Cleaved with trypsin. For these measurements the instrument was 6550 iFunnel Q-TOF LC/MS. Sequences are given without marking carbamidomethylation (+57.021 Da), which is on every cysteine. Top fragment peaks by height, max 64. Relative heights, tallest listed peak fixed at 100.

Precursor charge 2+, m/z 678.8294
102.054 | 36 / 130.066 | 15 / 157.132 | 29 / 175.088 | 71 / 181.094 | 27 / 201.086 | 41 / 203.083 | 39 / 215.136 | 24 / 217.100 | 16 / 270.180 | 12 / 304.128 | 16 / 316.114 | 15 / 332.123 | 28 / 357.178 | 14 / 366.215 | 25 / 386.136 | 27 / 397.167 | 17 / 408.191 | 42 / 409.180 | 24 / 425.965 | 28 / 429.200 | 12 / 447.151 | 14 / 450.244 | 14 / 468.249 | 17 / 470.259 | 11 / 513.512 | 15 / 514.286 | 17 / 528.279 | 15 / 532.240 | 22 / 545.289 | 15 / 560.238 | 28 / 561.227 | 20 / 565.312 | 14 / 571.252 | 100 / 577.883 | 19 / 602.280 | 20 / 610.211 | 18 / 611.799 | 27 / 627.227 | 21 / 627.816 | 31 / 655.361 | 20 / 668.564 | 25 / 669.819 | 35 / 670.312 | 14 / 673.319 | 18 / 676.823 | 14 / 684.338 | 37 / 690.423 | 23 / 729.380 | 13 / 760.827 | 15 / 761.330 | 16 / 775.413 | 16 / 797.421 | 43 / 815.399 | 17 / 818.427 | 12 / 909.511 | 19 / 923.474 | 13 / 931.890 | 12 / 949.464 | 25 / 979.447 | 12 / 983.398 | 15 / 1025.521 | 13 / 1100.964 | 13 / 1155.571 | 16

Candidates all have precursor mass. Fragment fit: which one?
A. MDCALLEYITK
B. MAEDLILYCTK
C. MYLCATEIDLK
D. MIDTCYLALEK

Result: B, MAEDLILYCTK. b and y ions matched in the spectrum: 0 for A, 11 for B, 2 for C and 0 for D.

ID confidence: confident
Peak assignments: 571.252 y4; 175.088 a2; 797.421 y6; 408.191 y3; 203.083 b2; 684.338 y5; 102.054 immonium E; 669.819 p-H2O++; 332.123 b3; 560.238 b5; 949.464 b8; 532.240 a5; 673.319 b6; 304.128 a3; 316.114 AED internal; 447.151 b4; 670.312 p-NH3++; 1025.521 y8